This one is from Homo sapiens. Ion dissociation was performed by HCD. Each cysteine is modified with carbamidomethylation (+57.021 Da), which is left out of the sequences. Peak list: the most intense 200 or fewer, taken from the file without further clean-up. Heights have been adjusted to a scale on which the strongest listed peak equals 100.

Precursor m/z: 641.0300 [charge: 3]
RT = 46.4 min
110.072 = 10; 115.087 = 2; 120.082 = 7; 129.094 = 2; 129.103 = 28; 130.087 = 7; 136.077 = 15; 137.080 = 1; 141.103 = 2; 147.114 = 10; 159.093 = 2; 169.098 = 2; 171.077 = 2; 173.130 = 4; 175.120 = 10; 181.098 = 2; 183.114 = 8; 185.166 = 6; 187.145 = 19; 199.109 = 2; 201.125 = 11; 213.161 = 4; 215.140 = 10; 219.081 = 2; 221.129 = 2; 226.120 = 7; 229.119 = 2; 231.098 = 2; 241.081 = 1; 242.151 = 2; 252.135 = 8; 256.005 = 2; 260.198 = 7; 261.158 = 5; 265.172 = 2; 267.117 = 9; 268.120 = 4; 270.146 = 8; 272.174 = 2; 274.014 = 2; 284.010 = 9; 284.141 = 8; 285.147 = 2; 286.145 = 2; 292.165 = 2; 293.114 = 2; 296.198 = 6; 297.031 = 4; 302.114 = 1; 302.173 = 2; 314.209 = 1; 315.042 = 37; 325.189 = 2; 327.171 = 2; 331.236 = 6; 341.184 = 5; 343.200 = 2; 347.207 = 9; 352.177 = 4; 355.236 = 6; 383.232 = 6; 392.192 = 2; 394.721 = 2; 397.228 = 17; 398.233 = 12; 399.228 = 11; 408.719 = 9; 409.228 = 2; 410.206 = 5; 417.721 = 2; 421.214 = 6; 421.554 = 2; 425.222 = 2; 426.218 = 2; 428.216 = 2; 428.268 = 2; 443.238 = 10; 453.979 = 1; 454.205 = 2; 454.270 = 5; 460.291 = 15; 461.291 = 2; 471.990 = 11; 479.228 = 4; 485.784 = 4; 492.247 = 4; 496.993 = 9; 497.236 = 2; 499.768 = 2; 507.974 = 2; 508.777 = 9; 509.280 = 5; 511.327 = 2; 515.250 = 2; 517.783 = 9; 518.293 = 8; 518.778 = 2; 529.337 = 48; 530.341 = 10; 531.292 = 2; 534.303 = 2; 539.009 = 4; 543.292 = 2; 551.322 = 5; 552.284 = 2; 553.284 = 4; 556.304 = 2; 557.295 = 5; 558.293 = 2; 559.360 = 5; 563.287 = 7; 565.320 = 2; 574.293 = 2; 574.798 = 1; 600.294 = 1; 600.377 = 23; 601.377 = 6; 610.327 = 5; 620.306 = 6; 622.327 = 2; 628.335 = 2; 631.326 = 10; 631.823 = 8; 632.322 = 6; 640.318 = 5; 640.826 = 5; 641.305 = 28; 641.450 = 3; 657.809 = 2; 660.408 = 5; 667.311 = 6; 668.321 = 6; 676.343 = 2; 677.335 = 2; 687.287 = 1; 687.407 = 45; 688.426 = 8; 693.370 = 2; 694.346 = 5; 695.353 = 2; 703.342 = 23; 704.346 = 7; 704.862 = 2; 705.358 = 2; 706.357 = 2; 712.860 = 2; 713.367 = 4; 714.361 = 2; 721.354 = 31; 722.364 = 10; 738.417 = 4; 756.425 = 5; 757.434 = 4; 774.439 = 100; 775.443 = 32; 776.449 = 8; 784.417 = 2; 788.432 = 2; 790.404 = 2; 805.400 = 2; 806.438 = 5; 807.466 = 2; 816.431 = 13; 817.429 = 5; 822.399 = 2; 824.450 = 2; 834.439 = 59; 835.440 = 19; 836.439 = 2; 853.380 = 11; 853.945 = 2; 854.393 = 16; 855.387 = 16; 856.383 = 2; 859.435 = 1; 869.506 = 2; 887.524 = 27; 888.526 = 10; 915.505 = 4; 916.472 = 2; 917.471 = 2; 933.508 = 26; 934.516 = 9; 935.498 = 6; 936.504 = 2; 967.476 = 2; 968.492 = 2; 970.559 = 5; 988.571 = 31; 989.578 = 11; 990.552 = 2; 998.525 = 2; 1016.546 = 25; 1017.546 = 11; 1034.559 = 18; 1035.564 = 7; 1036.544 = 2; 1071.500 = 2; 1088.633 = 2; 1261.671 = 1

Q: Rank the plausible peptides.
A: KYEAAGTLVTLSSAPTAIK (confidence 99%)

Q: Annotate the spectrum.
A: 147.114: y_1; 260.198: y_2; 331.236: y_3; 529.337: y_5; 265.172: y_5++; 600.377: y_6; 687.407: y_7; 774.439: y_8; 887.524: y_9; 988.571: y_10; 292.165: b_2; 421.214: b_3; 492.247: b_4; 563.287: b_5; 620.306: b_6; 721.354: b_7; 834.439: b_8; 417.721: b_8++; 933.508: b_9; 1034.559: b_10; 517.783: b_10++; 129.103: y_1-H2O; 130.087: y_1-NH3; 314.209: y_3-NH3; 511.327: y_5-H2O; 756.425: y_8-H2O; 869.506: y_9-H2O; 970.559: y_10-H2O; 485.784: y_10-H2O++; 703.342: b_7-H2O; 352.177: b_7-H2O++; 816.431: b_8-H2O; 408.719: b_8-H2O++; 915.505: b_9-H2O; 1016.546: b_10-H2O; 508.777: b_10-H2O++; 565.320: b_11-H2O++; 141.103: int AP-CO; 169.098: int AP; 173.130: int VT-CO; 181.098: int PT-H2O; 183.114: int VT-H2O; 185.166: int LV-CO; 187.145: int TL-CO; 199.109: int PT; 201.125: int VT; 213.161: int LV; 215.140: int TL; 252.135: int APT-H2O; 270.146: int APT; 293.114: int YE; 302.173: int TLS; 341.184: int APTA; 343.200: int AGTL; 383.232: int PTAI; 136.077: immonium Y; 137.080: immonium Y 13C; 509.280: b_10-H2O++ 13C; 530.341: y_5 13C; 601.377: y_6 13C; 704.346: b_7-H2O 13C; 722.364: b_7 13C; 757.434: y_8-H2O 13C; 775.443: y_8 13C; 776.449: y_8 13C2; 817.429: b_8-H2O 13C; 835.440: b_8 13C; 836.439: b_8 13C2; 888.526: y_9 13C; 934.516: b_9 13C; 989.578: y_10 13C; 1017.546: b_10-H2O 13C; 1035.564: b_10 13C

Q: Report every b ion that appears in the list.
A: b2, b3, b4, b5, b6, b7, b8, b9 and b10.

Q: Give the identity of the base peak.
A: m/z 774.439 is labelled y_8, which refers to the last 8 residues (SSAPTAIK), charge 1+.

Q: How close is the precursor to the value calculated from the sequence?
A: m/z (calc) = 641.0262; error = +5.9 ppm.

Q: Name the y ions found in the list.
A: y1, y2, y3, y5, y6, y7, y8, y9 and y10.